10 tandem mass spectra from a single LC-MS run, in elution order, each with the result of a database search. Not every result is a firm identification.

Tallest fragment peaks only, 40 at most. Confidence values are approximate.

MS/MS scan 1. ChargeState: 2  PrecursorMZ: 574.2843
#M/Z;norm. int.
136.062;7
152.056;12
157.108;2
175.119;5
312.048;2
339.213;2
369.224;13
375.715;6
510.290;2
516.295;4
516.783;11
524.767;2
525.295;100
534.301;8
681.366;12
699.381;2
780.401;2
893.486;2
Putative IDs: {"RLSPSAS(+79.97)PPR": "50%", "RLS(+79.97)PSASPPR": "30%", "RLSPS(+79.97)ASPPR": "5%"}
The peaks do not settle the modification site.
Measured neutral mass: 1146.554 Da
Identified fragments (first sequence):
- y1-H2O, 157.108
- y1, 175.119
- b3-H2O, 339.213
- y3, 369.224
- precursor-H3PO4²⁺, 525.295
- b7-H3PO4, 681.366
- y8-H3PO4, 780.401
- y9-H3PO4, 893.486

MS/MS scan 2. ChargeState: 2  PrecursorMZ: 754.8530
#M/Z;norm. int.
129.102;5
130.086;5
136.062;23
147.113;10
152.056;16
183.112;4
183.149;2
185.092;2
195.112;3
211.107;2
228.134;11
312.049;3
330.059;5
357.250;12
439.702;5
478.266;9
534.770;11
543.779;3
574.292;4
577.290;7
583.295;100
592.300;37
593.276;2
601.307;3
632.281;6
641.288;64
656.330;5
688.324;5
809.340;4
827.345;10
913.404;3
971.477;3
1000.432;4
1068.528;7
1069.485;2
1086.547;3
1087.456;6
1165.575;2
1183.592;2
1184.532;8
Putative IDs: {"INPPSSGGTSSS(+79.97)PIK": "70%", "INPPSSGGTSS(+79.97)SPIK": "15%", "INPPSSGGTS(+79.97)SSPIK": "10%", "INPPSSGGT(+79.97)SSSPIK": "5%"}
The peaks do not settle the modification site.
Measured neutral mass: 1507.691 Da
Identified fragments (first sequence):
- y1-H2O, 129.102
- y1-NH3, 130.086
- y1, 147.113
- PS internal, 185.092
- PP internal, 195.112
- b2-NH3, 211.107
- b2, 228.134
- y3, 357.250
- y12-H3PO4²⁺, 543.779
- y13-H3PO4²⁺, 592.300
- y5-H2O, 593.276
- y13-H2O²⁺, 632.281
- y13²⁺, 641.288
- y9, 913.404
- y10, 1000.432
- y12-H3PO4, 1086.547
- y11, 1087.456
- y13-H3PO4, 1183.592

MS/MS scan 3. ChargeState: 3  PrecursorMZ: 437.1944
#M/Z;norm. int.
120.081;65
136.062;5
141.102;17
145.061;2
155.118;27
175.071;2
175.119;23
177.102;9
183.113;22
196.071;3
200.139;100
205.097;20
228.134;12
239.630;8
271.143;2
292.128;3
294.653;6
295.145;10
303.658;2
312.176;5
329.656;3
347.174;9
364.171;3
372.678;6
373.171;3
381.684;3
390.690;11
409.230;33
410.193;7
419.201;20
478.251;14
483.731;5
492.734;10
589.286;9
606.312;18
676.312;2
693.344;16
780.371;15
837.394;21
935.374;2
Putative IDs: {"NIFGSSQS(+79.97)PHR": "99%"}
Measured neutral mass: 1308.561 Da; Order not fixed by the main ion series: N1-I2, G4-S8
Identified fragments:
- immonium F, 120.081
- GS internal, 145.061
- SS internal, 175.071
- y1, 175.119
- FG-CO internal, 177.102
- a2, 200.139
- FG internal, 205.097
- b2, 228.134
- y4-H3PO4²⁺, 239.630
- FGS internal, 292.128
- y5-H3PO4²⁺, 303.658
- y2, 312.176
- y6-H3PO4²⁺, 347.174
- y7-H3PO4²⁺, 390.690
- y3, 409.230
- y8-H3PO4²⁺, 419.201
- y4-H3PO4, 478.251
- y9-H3PO4²⁺, 492.734
- y5-H3PO4, 606.312
- y6-H3PO4, 693.344
- y7-H3PO4, 780.371
- y8-H3PO4, 837.394
- y8, 935.374

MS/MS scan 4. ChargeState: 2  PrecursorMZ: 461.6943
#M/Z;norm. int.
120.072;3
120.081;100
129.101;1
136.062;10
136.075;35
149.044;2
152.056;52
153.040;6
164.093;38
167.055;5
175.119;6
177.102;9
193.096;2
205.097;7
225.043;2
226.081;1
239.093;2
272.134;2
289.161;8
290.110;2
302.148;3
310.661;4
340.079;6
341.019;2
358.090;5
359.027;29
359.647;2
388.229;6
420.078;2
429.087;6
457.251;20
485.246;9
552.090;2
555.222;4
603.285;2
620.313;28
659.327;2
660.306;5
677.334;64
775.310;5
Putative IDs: {"FGYS(+79.97)VNR": "99%"}
Measured neutral mass: 921.374 Da; Order not fixed by the main ion series: none
Identified fragments:
- immonium F, 120.081
- immonium Y, 136.075
- y1, 175.119
- a2, 177.102
- b2, 205.097
- y2-NH3, 272.134
- y2, 289.161
- y5-H3PO4²⁺, 310.661
- y5²⁺, 359.647
- y3, 388.229
- y4-H3PO4, 457.251
- y4, 555.222
- y5-H3PO4, 620.313
- y6-H3PO4, 677.334
- y6, 775.310

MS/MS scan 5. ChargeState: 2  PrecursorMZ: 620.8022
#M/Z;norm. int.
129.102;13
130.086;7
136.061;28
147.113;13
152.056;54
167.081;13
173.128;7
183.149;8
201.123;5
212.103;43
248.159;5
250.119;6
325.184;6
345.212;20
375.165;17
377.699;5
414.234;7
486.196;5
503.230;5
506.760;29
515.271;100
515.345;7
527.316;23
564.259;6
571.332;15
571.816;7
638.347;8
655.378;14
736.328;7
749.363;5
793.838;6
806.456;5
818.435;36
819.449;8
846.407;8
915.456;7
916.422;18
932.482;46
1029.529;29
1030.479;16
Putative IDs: {"IPNYQLS(+79.97)PTK": "99%"}
Measured neutral mass: 1239.590 Da; Order not fixed by the main ion series: P2-N3, Y4-S7
Identified fragments:
- y1-H2O, 129.102
- y1-NH3, 130.086
- y1, 147.113
- a2, 183.149
- PN internal, 212.103
- y2, 248.159
- b3, 325.184
- y3, 345.212
- PNY internal, 375.165
- y4-H3PO4, 414.234
- y9-H3PO4²⁺, 515.271
- y5-H3PO4, 527.316
- y9²⁺, 564.259
- precursor-H3PO4²⁺, 571.816
- y6-H3PO4, 655.378
- y6-NH3, 736.328
- y7-H3PO4, 818.435
- y7, 916.422
- y8-H3PO4, 932.482
- y9-H3PO4, 1029.529

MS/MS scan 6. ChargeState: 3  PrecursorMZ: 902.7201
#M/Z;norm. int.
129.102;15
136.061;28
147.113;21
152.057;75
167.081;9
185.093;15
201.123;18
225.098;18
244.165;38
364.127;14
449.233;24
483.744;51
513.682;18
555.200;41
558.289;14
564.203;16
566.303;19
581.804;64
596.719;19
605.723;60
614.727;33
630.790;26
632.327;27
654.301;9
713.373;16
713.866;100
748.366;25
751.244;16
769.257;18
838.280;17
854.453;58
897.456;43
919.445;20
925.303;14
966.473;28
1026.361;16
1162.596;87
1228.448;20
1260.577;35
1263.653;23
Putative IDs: {"HSS(+79.97)ETFSSTTTVTPVS(+79.97)PSFAHNPK": "70%", "HSSET(+79.97)FSSTTTVTPVS(+79.97)PSFAHNPK": "10%", "HS(+79.97)SETFSSTTTVTPVS(+79.97)PSFAHNPK": "5%"}
The peaks do not settle the modification site.
Measured neutral mass: 2705.138 Da
Identified fragments (first sequence):
- y1-H2O, 129.102
- y1, 147.113
- PS-H2O internal, 167.081
- PS internal, 185.093
- TV internal, 201.123
- b2, 225.098
- y2, 244.165
- PVS(+79.97) internal, 364.127
- y8²⁺, 449.233
- y9-H3PO4²⁺, 483.744
- b9-H2O²⁺, 513.682
- b10-H2O²⁺, 564.203
- y5, 566.303
- y11-H3PO4²⁺, 581.804
- b11-H2O²⁺, 614.727
- y11²⁺, 630.790
- y12-H3PO4²⁺, 632.327
- PSFAHN internal, 654.301
- y6, 713.373
- b6-H2O, 751.244
- b6, 769.257
- b7-H2O, 838.280
- y8, 897.456
- b8-H2O, 925.303
- y9-H3PO4, 966.473
- b9-H2O, 1026.361
- y11-H3PO4, 1162.596
- b11-H2O, 1228.448
- y11, 1260.577
- y12-H3PO4, 1263.653

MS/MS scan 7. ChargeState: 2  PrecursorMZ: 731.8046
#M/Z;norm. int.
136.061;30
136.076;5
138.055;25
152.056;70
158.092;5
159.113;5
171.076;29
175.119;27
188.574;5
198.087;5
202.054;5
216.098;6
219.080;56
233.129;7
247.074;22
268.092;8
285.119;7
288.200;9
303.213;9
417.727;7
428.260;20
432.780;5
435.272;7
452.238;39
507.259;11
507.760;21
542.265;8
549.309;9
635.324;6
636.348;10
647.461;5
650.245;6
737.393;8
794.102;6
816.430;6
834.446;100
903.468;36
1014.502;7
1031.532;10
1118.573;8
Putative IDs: {"DMSQS(+79.97)PTSNFIR": "99%"}
Measured neutral mass: 1461.595 Da; Order not fixed by the main ion series: D1-M2, S3-S5
Identified fragments:
- y1-NH3, 158.092
- y1, 175.119
- SQ-H2O internal, 198.087
- SQ internal, 216.098
- a2, 219.080
- b2, 247.074
- y2, 288.200
- y7²⁺, 417.727
- y3, 435.272
- y8-H3PO4²⁺, 452.238
- y4, 549.309
- y5, 636.348
- y6, 737.393
- y7-H2O, 816.430
- y7, 834.446
- y8-H3PO4, 903.468
- y9-H3PO4, 1031.532

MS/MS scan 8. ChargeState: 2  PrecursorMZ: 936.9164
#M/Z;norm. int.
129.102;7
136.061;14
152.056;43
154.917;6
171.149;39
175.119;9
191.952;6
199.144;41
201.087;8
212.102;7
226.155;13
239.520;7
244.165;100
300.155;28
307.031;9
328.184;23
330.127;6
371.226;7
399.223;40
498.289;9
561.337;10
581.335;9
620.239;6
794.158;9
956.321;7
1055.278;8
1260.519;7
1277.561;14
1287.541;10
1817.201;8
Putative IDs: {"VVEAVNSDS(+79.97)DSEFGIPK": "30%", "VVEAVNSDSDS(+79.97)EFGIPK": "30%", "VVEAVNS(+79.97)DSDSEFGIPK": "25%"}
The peaks do not settle the modification site.
Measured neutral mass: 1871.818 Da
Identified fragments (first sequence):
- y1-H2O, 129.102
- a2, 171.149
- b2, 199.144
- EA internal, 201.087
- y2-H2O, 226.155
- y2, 244.165
- VEA internal, 300.155
- b3, 328.184
- a4, 371.226
- b4, 399.223
- b5, 498.289
- y5, 561.337
- y12-H3PO4, 1277.561

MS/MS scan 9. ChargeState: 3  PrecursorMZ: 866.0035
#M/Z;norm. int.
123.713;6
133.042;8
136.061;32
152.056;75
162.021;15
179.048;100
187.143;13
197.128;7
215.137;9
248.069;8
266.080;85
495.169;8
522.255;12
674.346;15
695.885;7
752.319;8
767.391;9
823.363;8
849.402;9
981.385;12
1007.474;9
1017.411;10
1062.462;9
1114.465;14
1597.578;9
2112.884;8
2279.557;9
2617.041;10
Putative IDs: no reliable match
Measured neutral mass: 2594.989 Da

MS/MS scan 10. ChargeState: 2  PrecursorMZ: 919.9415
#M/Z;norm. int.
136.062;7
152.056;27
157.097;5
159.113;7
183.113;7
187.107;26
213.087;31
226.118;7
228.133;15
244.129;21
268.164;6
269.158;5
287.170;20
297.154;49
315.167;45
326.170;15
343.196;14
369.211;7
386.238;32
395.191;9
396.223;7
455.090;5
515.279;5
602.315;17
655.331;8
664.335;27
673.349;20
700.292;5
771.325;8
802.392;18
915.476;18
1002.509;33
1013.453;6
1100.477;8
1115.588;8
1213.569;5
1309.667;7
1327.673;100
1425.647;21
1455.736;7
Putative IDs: {"VSVGAPDLSLEASEGS(+79.97)IK": "95%"}
Measured neutral mass: 1837.868 Da; Order not fixed by the main ion series: V1-S2, V3-G4, P6-D7, L10-E11, S13-K18
Identified fragments:
- VG internal, 157.097
- a2, 159.113
- b2, 187.107
- PD internal, 213.087
- GAP internal, 226.118
- VGA internal, 228.133
- SVG internal, 244.129
- b3-H2O, 268.164
- SVGA internal, 315.167
- PDL internal, 326.170
- b4, 343.196
- y4-H3PO4, 386.238
- b5-H2O, 396.223
- y5-H3PO4, 515.279
- y6-H3PO4, 602.315
- PDLSLE internal, 655.331
- y13-H3PO4²⁺, 664.335
- y7-H3PO4, 673.349
- y6, 700.292
- y7, 771.325
- y8-H3PO4, 802.392
- y9-H3PO4, 915.476
- y10-H3PO4, 1002.509
- y9, 1013.453
- y10, 1100.477
- y11-H3PO4, 1115.588
- y11, 1213.569
- y13-H3PO4, 1327.673
- y13, 1425.647
- y15-H3PO4, 1455.736

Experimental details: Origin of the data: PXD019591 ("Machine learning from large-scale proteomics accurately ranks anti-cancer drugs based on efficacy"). The sample is from Homo sapiens. Experimental condition: material: cancer cell line. Proteolytic enzyme: trypsin. Instrument: Q Exactive Plus; fragmentation: HCD.